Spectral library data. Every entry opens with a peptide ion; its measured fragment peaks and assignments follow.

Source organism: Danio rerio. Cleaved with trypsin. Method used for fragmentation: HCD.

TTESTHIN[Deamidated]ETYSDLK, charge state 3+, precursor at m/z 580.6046
157.098(43.8%)
159.077(11.4%)
175.108(93.8%) "a(2)"
185.093(31.3%) "b(2)-H2O"
203.103(46.6%) "b(2)"
213.088(7.2%) "internal-TE-H2O"
223.156(9.5%) "internal-HI-CO"
227.228(11.9%)
231.098(11.4%) "internal-TE"
237.124(8.9%) "internal-TY-CO"
239.114(11.1%) "internal-TH"
242.187(7.8%) "y(2)-H2O"
251.151(8.5%) "internal-HI"
260.198(80.3%) "y(2)"
265.119(5.5%) "internal-TY"
320.143(6.8%) "b(6)-H2O++"
326.147(18.2%) "internal-STH"
375.224(11.0%) "y(3)"
409.185(9.6%)
412.184(6.7%)
427.194(11.2%)
437.179(17.1%)
439.231(5.8%) "internal-STHI"
455.189(24.3%) "internal-ESTH"
462.257(21.2%) "y(4)"
467.178(7.0%) "internal-TYSD"
491.179(5.7%)
528.241(7.4%)
540.279(11.4%)
550.263(6.9%)
552.363(5.9%)
556.237(8.2%)
568.274(12.6%)
595.249(6.9%)
610.795(28.0%) "y(10)++"
625.320(16.8%) "y(5)"
661.321(11.6%) "y(11)++"
665.293(8.3%)
669.322(7.3%)
683.300(10.6%) "b(12)++"
704.834(21.9%) "y(12)++"
711.249(6.6%)
726.369(24.9%) "y(6)"
749.356(7.1%)
760.351(18.7%) "y(13)-H2O++"
769.357(22.2%) "y(13)++"
784.350(5.5%)
794.336(8.6%)
812.345(6.8%)
819.880(21.8%) "y(14)++"
824.329(10.9%)
837.403(6.7%) "y(7)-H2O"
855.411(31.2%) "y(7)"
895.374(7.0%)
913.390(7.7%)
952.424(6.6%) "y(8)-H2O"
961.390(7.7%)
970.438(100.0%) "y(8)"
1083.523(45.0%) "y(9)"
1149.473(8.4%)
1220.585(6.5%) "y(10)"
1260.505(12.9%)
1278.514(18.8%)
1379.557(9.3%)
Match confidence: secure, 99%